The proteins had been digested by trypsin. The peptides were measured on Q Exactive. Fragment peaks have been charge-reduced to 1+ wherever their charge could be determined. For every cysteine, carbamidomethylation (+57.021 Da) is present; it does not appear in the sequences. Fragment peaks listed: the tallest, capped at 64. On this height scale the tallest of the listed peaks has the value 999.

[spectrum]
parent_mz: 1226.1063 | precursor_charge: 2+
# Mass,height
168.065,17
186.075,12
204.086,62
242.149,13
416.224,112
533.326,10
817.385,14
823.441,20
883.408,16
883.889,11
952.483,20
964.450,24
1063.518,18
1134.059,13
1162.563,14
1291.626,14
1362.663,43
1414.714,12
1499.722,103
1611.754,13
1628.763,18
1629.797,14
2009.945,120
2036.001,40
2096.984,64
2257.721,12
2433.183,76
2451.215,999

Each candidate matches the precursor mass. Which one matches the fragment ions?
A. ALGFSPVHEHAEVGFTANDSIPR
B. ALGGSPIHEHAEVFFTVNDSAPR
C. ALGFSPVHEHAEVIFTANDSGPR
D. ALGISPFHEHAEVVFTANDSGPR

Option D. Matched b and y fragment ions: 2 for A, 2 for B, 6 for C and 17 for D.

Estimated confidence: near certain
Peak labels:
242.149: b3
416.224: y4
817.385: y8
823.441: b8
883.408: y16^2
952.483: b9
964.450: y9
1063.518: y10
1134.059: y21^2
1162.563: y11
1291.626: y12
1362.663: y13
1499.722: y14
1611.754: y15-17
1628.763: y15
2009.945: y18
2036.001: b19
2096.984: y19
2451.215: p